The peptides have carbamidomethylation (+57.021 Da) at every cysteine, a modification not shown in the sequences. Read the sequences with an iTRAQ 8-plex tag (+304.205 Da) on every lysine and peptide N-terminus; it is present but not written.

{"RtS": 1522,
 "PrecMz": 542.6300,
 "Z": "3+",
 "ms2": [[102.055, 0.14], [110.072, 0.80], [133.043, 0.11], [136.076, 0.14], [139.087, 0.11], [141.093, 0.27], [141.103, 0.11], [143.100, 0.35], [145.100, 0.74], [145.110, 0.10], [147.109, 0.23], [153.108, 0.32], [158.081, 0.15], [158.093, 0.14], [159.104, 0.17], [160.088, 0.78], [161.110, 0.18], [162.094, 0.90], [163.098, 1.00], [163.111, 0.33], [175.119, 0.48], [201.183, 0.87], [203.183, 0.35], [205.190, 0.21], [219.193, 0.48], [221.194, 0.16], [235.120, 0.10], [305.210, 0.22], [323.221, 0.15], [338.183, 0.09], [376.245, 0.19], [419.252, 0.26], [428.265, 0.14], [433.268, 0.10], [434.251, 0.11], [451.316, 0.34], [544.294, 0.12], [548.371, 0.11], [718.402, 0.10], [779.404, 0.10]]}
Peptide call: no reliable match
Measured neutral mass: 1624.868 Da

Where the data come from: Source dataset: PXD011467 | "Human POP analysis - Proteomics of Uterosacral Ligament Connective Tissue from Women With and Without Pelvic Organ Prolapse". The sample is from Homo sapiens. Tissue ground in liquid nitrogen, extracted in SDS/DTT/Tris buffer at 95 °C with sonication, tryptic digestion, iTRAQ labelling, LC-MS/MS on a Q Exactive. Sample details: material: uterosacral ligament connective tissue. enzyme=trypsin. Acquired on Q Exactive.